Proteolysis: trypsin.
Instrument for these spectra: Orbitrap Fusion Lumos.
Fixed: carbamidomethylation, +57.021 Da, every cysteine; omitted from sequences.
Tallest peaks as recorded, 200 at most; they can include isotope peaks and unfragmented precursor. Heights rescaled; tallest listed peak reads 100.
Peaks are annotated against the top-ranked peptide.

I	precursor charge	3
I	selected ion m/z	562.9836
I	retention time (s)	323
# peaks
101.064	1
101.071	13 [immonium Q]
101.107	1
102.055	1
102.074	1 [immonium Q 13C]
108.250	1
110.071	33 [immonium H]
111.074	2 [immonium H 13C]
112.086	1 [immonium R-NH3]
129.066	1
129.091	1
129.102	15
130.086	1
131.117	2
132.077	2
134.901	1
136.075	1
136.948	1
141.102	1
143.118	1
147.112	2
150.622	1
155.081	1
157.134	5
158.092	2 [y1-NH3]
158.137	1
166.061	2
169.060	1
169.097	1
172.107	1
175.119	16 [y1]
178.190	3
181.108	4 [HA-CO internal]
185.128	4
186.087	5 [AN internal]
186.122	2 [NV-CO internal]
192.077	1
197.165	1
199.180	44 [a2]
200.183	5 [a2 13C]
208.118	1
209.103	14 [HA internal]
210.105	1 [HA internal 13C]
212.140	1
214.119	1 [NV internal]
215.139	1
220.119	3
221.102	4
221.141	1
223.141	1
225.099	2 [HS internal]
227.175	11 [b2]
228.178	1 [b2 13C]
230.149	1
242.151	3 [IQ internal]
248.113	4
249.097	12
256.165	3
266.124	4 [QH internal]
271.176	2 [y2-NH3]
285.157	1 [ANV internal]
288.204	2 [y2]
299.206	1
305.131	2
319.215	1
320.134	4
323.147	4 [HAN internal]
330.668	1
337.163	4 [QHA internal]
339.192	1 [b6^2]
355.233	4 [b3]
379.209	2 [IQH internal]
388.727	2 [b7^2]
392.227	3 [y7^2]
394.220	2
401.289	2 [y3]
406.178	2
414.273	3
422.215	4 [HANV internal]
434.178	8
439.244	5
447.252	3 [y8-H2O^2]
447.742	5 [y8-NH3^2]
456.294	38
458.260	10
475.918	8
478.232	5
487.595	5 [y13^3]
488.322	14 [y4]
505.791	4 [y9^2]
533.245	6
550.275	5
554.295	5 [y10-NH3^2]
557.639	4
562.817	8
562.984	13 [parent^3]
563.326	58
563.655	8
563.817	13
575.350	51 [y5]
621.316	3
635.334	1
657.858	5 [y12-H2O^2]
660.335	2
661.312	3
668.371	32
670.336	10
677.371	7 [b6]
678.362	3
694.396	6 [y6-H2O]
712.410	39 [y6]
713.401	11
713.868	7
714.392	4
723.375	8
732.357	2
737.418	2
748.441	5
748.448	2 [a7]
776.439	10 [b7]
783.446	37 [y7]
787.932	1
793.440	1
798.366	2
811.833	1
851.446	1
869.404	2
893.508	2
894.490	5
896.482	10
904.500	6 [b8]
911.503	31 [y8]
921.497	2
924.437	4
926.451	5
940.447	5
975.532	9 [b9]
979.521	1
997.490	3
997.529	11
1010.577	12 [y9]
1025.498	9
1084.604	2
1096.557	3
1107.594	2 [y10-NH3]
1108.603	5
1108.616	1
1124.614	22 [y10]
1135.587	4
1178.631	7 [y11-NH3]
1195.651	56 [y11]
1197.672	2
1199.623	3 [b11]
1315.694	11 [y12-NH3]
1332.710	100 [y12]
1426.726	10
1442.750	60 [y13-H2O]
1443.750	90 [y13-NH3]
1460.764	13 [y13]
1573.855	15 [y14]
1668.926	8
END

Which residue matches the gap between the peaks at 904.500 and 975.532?
Taking the difference yields 71.032, in agreement with alanine (A), residue mass 71.037.

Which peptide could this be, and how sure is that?
LIQHANVQAHSSLIR (prob. 99%)